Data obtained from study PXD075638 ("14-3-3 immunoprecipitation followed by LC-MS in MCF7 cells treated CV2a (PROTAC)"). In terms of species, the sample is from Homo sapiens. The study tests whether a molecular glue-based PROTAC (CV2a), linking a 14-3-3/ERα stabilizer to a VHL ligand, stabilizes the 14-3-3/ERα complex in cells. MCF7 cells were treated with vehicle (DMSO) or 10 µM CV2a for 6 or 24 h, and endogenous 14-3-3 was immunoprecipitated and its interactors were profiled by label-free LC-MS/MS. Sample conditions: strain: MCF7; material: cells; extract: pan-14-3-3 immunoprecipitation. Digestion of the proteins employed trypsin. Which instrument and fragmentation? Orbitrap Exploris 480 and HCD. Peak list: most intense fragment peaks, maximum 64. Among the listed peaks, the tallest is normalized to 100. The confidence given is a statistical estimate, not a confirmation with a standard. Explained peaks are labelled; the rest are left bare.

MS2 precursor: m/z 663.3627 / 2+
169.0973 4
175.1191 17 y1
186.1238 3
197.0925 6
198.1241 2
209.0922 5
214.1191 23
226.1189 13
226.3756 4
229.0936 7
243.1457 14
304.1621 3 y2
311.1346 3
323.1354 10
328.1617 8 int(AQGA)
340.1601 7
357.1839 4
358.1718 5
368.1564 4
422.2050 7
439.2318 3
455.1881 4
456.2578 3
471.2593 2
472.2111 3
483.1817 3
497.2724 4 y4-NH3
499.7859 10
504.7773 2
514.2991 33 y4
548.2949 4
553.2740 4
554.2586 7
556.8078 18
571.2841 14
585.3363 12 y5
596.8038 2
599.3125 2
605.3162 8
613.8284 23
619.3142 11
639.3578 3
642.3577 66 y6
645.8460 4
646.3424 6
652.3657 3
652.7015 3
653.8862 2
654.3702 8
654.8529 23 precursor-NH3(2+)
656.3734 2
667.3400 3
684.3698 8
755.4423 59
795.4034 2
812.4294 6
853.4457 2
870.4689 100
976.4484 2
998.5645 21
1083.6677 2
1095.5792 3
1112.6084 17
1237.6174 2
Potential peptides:
  LSARGAQGALPER (medium)